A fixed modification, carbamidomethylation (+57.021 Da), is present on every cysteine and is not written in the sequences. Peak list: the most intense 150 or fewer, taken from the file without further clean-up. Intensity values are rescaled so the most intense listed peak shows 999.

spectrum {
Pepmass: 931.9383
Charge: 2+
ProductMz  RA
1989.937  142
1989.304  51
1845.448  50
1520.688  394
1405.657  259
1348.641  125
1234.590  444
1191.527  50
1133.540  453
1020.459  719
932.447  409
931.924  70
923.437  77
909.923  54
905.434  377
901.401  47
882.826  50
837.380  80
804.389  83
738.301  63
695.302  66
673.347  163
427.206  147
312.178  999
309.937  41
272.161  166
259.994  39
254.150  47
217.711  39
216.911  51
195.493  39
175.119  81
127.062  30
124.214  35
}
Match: LGTADGNTIDTMFVDHR [almost certain, 99%]
Precursor error: -0.4 ppm; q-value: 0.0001; Protein's organism: Trichoplusia ni; Observed mass: 1861.862 Da; Order not fixed by the main ion series: L1-T3, F13-V14
Peak identities:
* 312.18 = y2
* 1020.46 = y8
* 1133.54 = y9
* 1234.59 = y10
* 1520.69 = y13
* 905.43 = y7
* 1405.66 = y12
* 272.16 = b3
* 673.35 = y5
* 427.21 = y3
* 1348.64 = y11
* 804.39 = y6
* 175.12 = y1
* 923.44 = parent-NH3++
* 254.15 = b3-H2O

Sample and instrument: Species in the dataset: Spodoptera frugiperda and Trichoplusia ni. The sample: strain: High Five; material: cells; extract: tryptic peptides, high pH reversed-phase prefractionated; method: MaxQuant Andromeda peak list, HCD FTMS. Proteolysis: trypsin. Fragment m/z values are singly charged equivalents where a charge could be assigned, and as recorded otherwise.